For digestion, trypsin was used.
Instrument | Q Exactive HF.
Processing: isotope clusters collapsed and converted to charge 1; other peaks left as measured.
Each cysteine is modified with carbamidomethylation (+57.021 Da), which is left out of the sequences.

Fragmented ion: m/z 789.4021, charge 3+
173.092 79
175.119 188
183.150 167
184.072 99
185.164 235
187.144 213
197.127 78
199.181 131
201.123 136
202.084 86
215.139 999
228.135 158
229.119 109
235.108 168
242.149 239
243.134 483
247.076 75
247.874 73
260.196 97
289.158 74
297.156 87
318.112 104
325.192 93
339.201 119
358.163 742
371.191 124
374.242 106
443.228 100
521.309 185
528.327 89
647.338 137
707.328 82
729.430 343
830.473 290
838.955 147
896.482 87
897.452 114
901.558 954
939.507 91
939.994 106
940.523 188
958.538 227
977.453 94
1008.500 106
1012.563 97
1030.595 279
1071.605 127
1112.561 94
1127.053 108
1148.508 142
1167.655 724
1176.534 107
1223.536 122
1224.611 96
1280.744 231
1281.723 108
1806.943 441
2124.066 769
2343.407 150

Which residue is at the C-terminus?
Residue: lysine (K).

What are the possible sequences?
IEDMAMFTFLHEPAVLFNLK [0.99]

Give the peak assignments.
215.139 -> a2, 228.135 -> internal NL, 243.134 -> b2, 247.076 -> internal DM, 260.196 -> y2, 318.112 -> internal DMA, 358.163 -> b3, 374.242 -> y3, 521.309 -> y4, 901.558 -> y8, 939.507 -> y16(2+), 1030.595 -> y9, 1127.053 -> y19(2+), 1167.655 -> y10, 1280.744 -> y11, 1806.943 -> y15, 2124.066 -> y18

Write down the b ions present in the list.
b2 and b3.